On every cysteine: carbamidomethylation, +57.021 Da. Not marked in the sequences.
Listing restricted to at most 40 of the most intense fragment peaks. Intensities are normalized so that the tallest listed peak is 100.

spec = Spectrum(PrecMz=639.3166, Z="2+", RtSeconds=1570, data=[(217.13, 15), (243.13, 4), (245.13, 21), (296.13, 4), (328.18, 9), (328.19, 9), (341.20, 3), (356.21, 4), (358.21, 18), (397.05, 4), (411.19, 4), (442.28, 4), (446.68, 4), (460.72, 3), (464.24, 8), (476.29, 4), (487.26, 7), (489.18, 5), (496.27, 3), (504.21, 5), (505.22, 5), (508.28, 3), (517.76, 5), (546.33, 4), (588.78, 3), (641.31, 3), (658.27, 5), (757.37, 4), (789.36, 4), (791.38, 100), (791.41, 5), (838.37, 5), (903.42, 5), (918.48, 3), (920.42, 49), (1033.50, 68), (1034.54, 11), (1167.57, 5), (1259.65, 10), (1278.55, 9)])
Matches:
1. MLIEPTETESK, 0.80
2. something unlisted, 0.20
Precursor neutral mass: 1276.619 Da
Assignments: {"IE internal": 243.13, "b(2)": 245.13, "b(3)": 358.21, "y(8)(2+)": 460.72, "y(4)": 464.24, "b(4)": 487.26, "y(7)": 791.38, "y(8)": 920.42, "y(9)": 1033.50}

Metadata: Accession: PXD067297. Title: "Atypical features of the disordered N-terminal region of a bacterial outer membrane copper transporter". The biological source of the sample is Caulobacter vibrioides NA1000. Sample conditions: strain: NA1000; medium: PYE. The digesting enzyme was trypsin. The mass spectrometer used for acquisition was timsTOF Pro.